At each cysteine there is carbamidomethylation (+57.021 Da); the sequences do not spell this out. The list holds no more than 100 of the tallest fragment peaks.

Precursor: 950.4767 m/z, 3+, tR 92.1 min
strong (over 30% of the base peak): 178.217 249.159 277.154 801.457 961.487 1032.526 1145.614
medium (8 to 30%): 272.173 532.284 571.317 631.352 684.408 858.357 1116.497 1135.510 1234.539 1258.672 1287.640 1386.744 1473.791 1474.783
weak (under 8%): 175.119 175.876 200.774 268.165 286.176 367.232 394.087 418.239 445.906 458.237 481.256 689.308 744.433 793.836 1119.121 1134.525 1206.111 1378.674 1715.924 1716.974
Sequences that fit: {"YLYSSEDYIK[+114.0429]SGALLACGIVNSGVR": "secure"}
Modified residues: a diglycine remnant of ubiquitin on K10
Chemical formula: C125H197N33O41S
Error: +0.6 ppm
Share of listed intensity explained: 62%
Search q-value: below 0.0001
Protein match: 26S proteasome non-ATPase regulatory subunit 2 (PSMD2, Q13200)
Measured neutral mass: 2848.408 Da
Residues whose order the peaks leave open: Y1-L2, Y3-D7, Y8-I9, G12-A13, S22-V24
Peak annotations:
- y1, 175.119
- a2, 249.159
- b2, 277.154
- y4, 418.239
- internal K[+114.0429]SGA, 458.237
- y9(2+), 481.256
- y5, 532.284
- y6, 631.352
- y7, 744.433
- y8, 801.457
- b7, 858.357
- y9, 961.487
- y10, 1032.526
- b9-H2O, 1116.497
- y11, 1145.614
- y12, 1258.672
- y14, 1386.744
- y15, 1473.791
- y15 M+1, 1474.783
- y16, 1715.924

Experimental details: The sample under study is from Homo sapiens. Conditions of this sample: strain: HEK293T; material: cells; genotype: mysterin RING finger and ATPase mutant (H4014N/K2426A/K2775A) overexpression; extract: K-ε-GG ubiquitin remnant peptide enrichment. Digest: trypsin. Mass spectrometer: Orbitrap Fusion Lumos. Fragmentation method: HCD.